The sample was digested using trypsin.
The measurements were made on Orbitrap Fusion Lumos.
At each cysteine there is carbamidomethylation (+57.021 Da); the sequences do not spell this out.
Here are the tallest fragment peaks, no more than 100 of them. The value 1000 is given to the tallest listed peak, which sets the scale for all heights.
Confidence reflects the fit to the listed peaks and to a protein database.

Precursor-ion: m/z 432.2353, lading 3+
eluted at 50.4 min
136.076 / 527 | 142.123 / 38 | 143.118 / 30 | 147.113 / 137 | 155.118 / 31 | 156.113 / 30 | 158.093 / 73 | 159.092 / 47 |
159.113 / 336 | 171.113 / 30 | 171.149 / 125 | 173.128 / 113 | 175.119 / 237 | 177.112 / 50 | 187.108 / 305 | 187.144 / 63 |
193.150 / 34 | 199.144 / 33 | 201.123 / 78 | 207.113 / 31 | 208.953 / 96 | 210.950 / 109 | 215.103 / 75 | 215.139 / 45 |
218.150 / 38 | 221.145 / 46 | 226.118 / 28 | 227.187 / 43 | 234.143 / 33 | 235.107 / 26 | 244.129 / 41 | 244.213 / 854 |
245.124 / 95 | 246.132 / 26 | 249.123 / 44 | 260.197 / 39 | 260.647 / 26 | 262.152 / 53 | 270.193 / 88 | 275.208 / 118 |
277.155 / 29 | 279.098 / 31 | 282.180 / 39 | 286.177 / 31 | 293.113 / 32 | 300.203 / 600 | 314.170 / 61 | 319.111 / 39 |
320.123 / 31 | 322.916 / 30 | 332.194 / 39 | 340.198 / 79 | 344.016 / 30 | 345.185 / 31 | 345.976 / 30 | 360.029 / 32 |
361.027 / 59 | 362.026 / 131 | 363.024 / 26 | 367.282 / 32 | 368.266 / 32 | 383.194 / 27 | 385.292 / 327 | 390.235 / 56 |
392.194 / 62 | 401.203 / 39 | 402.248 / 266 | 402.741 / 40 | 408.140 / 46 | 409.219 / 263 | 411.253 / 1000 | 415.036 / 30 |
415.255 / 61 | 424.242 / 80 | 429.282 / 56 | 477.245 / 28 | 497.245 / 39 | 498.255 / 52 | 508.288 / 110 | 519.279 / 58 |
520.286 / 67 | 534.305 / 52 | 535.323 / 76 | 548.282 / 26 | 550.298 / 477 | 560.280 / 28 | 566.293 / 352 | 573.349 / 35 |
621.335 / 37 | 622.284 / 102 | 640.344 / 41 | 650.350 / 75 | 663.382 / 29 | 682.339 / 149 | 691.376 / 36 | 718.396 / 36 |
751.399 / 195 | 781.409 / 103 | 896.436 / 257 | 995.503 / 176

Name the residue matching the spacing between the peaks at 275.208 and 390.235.
The gap equals 115.027 and corresponds to aspartate (D), which has a residue mass of 115.027.

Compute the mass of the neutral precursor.
Taking the proton mass 1.00728 off the m/z and then multiplying by 3 gives 1293.684 Da.

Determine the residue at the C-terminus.
Lysine (K)

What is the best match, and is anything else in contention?
- LSVVDVYEDKK (near certain)

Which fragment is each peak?
mz,ion
147.113,y1
275.208,y2
390.235,y3
519.279,y4
682.339,y5
781.409,y6
896.436,y7
995.503,y8
498.255,y8++
201.123,b2
187.108,y3-NH3++
282.180,b3-H2O
173.128,a2
286.177,int SVV
314.170,int VVD
401.203,int SVVD
408.140,int YED
136.076,immonium Y

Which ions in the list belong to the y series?
y1, y2, y3, y4, y5, y6, y7 and y8.

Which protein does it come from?
Transmembrane protein (EHI_109990, C4M3L7), residues 28 to 38.

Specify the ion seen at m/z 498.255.
Peak m/z 498.255 -> y8++: the last 8 residues (VDVYEDKK), charge 2+.